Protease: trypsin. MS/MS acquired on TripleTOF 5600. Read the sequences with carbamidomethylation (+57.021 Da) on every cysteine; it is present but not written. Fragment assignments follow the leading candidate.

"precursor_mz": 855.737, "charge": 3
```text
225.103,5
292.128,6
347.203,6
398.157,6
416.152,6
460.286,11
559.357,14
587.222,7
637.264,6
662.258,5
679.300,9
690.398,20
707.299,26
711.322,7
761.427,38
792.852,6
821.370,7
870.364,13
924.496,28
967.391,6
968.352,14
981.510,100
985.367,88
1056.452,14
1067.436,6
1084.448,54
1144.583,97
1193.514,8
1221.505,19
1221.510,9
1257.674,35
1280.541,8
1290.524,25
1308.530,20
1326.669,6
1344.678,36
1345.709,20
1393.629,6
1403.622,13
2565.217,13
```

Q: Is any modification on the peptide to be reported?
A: Yes, report cyclisation to pyroglutamate on the N-terminus.

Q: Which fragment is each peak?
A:
* 292.13 = int(GYA)
* 347.20 = y3
* 460.29 = y4
* 559.36 = y5
* 690.40 = y6
* 707.30 = b6
* 711.32 = b12++
* 761.43 = y7
* 792.85 = b13++
* 821.37 = b14++
* 870.36 = b7
* 924.50 = y8
* 968.35 = b8-NH3
* 981.51 = y9
* 985.37 = b8
* 1056.45 = a9
* 1067.44 = b9-NH3
* 1084.45 = b9
* 1144.58 = y10
* 1193.51 = a10
* 1221.51 = b10
* 1257.67 = y11
* 1280.54 = a11
* 1290.52 = b11-H2O
* 1308.53 = b11
* 1326.67 = y12-H2O
* 1344.68 = y12
* 1403.62 = b12-H2O

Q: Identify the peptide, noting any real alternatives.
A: [-17.0265]-QTWGNHYDVHSLYGYAMVLATR (0.99)

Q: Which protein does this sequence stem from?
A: Maltase (A0A8K9XXQ2), residues 434 to 455; it is shared, with other genes numbering 9.

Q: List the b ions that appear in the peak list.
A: b6, b7, b8, b9, b10, b11, b12, b13 and b14.